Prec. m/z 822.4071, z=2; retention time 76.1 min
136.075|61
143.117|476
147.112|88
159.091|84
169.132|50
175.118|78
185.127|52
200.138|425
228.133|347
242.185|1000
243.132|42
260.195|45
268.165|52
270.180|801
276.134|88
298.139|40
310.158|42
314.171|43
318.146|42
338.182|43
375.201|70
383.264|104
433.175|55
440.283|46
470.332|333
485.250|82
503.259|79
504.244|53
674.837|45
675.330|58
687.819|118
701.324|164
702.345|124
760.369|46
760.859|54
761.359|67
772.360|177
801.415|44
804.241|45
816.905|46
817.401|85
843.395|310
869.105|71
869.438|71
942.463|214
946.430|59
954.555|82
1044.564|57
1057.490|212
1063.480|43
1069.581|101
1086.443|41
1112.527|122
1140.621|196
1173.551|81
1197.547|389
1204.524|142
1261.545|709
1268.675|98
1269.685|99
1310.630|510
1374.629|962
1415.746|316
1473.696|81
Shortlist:
1) (+57.02)-IVIGM(+15.99)DVAASEFYR | 0.75
Matched peaks: y1 (175.118) | y2 (338.182) | y3 (485.250) | y5 (701.324) | y6 (772.360) | y7 (843.395) | y8 (942.463) | y9 (1057.490) | y10 (1204.524) | y11 (1261.545) | y12 (1374.629) | y12++ (687.819) | y13 (1473.696) | b2 (270.180) | b3 (383.264) | b4 (440.283) | b6 (702.345) | b7 (801.415) | y11-CH4SO (1197.547) | y12-CH4SO (1310.630) | a1 (143.117) | a2 (242.185) | int. IGM(+15.99) (318.146) | int. IGM(+15.99)D (433.175) | imm. Y (136.075)

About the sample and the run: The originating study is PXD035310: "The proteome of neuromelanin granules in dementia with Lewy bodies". Source species: Homo sapiens. Exploratory study of the proteome of neuromelanin granules and the surrounding substantia nigra tissue, isolated by laser microdissection from post-mortem brains of dementia with Lewy bodies cases and healthy controls. Global label-free data-dependent proteomics was validated by targeted parallel reaction monitoring. The protein sample was treated with trypsin for digestion. The mass spectrometer used was Orbitrap Fusion Lumos, with HCD as the fragmentation method.